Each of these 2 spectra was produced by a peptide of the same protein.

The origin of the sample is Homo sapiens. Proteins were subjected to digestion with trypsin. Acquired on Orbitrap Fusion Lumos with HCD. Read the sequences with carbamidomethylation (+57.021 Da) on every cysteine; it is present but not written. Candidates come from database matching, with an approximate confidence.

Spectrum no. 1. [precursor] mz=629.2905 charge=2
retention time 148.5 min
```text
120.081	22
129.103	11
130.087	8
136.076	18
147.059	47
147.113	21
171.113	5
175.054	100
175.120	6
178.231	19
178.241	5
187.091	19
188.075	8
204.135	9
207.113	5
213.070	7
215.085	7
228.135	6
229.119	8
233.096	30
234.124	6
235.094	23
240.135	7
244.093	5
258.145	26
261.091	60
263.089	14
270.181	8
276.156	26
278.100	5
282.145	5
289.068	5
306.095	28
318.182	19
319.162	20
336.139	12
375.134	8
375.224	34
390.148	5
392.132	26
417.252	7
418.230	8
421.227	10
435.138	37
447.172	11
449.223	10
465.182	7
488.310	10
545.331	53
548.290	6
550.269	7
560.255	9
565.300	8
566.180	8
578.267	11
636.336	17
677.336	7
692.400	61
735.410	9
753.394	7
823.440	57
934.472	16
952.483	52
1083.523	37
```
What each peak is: {"147.11": "y1+ +K", "276.16": "y2+ +E", "375.22": "y3+ +V", "488.31": "y4+ +L", "545.33": "y5+ +G", "692.40": "y6+ +F", "823.44": "y7+ +M", "952.48": "y8+ +E", "1083.52": "y9+ +M", "175.05": "b1+ +(+43.01)-M", "306.10": "b2+ +M", "435.14": "b3+ +E", "566.18": "b4+ +M", "129.10": "y1-H2O+", "130.09": "y1-NH3+", "258.15": "y2-H2O+", "934.47": "y8-H2O+", "147.06": "a1+", "278.10": "a2+", "171.11": "internal GL", "229.12": "internal VE", "233.10": "internal ME-CO", "261.09": "internal ME", "270.18": "internal GLV", "318.18": "internal FGL", "336.14": "internal MFG", "392.13": "internal MEM", "417.25": "internal FGLV", "449.22": "internal MFGL", "465.18": "internal EMFG", "120.08": "imm(F)"}
Putative IDs:
1) (+43.01)-MMEMFGLVEK (confidence 0.90)

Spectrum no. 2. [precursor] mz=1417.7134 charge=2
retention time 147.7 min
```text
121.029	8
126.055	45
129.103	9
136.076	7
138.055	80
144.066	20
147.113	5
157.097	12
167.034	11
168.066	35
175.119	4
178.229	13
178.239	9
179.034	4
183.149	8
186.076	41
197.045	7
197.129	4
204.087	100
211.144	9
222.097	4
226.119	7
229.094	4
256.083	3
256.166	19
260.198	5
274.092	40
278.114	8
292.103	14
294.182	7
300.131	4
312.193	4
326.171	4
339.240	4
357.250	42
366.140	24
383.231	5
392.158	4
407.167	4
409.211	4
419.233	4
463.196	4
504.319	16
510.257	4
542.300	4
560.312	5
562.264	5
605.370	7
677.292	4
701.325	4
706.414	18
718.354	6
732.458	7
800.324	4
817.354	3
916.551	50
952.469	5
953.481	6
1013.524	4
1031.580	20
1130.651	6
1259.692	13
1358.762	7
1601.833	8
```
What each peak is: {"147.11": "y1+ +K", "260.20": "y2+ +L", "357.25": "y3+ +P", "504.32": "y4+ +F", "605.37": "y5+ +T", "706.41": "y6+ +T", "916.55": "y8+ +PI", "1031.58": "y9+ +D", "1130.65": "y10+ +V", "1259.69": "y11+ +E", "1358.76": "y12+ +V", "1601.83": "y14+ +NE", "157.10": "b1+ +(+43.01)-I", "256.17": "b2+ +V", "419.23": "b3+ +Y", "718.35": "b6+ +NNA", "339.24": "y3-H2O+", "701.33": "b6-NH3+", "129.10": "a1+", "294.18": "internal PIT-H2O", "300.13": "internal NNA", "312.19": "internal PIT", "326.17": "internal DPI", "392.16": "internal YNN", "463.20": "internal YNNA", "560.31": "internal PITTF", "136.08": "imm(Y)"}
Putative IDs:
1) (+43.01)-IVYNNADGTEINEVEVDPITTFPLK (confidence 0.85)
2) something else (confidence 0.15)

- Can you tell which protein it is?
  Collagen alpha-1(XIV) chain (COL14A1, Q05707).